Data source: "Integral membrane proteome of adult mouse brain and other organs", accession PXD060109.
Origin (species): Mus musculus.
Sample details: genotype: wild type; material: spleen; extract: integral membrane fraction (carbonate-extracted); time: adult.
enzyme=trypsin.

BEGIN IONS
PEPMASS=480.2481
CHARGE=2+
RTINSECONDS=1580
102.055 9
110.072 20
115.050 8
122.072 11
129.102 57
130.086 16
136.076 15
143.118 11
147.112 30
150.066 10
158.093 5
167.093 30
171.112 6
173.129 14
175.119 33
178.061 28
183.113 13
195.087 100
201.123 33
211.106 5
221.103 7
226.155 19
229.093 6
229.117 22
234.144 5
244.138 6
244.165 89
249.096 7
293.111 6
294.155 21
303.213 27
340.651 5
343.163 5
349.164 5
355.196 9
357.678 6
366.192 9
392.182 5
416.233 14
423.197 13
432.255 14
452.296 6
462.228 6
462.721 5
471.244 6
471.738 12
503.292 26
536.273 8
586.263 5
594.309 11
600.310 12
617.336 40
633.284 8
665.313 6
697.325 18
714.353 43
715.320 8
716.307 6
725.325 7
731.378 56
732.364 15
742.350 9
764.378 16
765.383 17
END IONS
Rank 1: [Formyl]-SINNAEKR (80%) or S[Formyl]INNAEKR (10%)
Too few site-determining ions to place the modification firmly.
Source protein: Small ribosomal subunit protein uS8 (Rps15a, P62245) | Protein's organism: Mus musculus | Precursor neutral mass: 958.482 Da
Peak labels for the first candidate: 175.12 is y1, 303.21 is y2, 432.26 is y3, 503.29 is y4, 617.34 is y5, 731.38 is y6, 366.19 is y6^2+, 229.12 is b2, 343.16 is b3, 158.09 is y1-17, 600.31 is y5-17, 714.35 is y6-17, 357.68 is y6-17^2+, 211.11 is b2-18, 201.12 is a2, 471.24 is prec-18^2+, 471.74 is prec-17^2+, 102.06 is immonium E